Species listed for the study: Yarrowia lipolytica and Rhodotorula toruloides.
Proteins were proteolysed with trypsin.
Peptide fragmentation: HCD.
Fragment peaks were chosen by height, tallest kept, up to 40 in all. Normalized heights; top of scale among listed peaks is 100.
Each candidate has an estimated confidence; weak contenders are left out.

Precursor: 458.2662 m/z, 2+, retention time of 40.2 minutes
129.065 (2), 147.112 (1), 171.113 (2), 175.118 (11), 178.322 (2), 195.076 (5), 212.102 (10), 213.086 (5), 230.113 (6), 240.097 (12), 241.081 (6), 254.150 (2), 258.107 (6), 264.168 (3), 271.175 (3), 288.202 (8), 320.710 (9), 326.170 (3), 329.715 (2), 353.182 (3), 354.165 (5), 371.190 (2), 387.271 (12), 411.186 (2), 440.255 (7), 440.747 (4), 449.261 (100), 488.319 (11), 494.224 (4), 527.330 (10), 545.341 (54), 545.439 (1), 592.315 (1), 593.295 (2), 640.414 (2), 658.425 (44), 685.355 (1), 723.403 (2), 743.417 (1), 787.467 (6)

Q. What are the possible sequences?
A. {"QELGTVLR": "99%"}

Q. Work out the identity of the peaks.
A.
171.113 → LG internal
175.118 → y1+
230.113 → a2+
240.097 → b2-H2O+
241.081 → b2-NH3+
258.107 → b2+
264.168 → y5-H2O++
271.175 → y2-NH3+
288.202 → y2+
320.710 → y6-H2O++
329.715 → y6++
353.182 → b3-H2O+
354.165 → b3-NH3+
371.190 → b3+
387.271 → y3+
411.186 → b4-NH3+
449.261 → precursor-H2O++
488.319 → y4+
527.330 → y5-H2O+
545.341 → y5+
640.414 → y6-H2O+
658.425 → y6+
723.403 → b7-H2O+
787.467 → y7+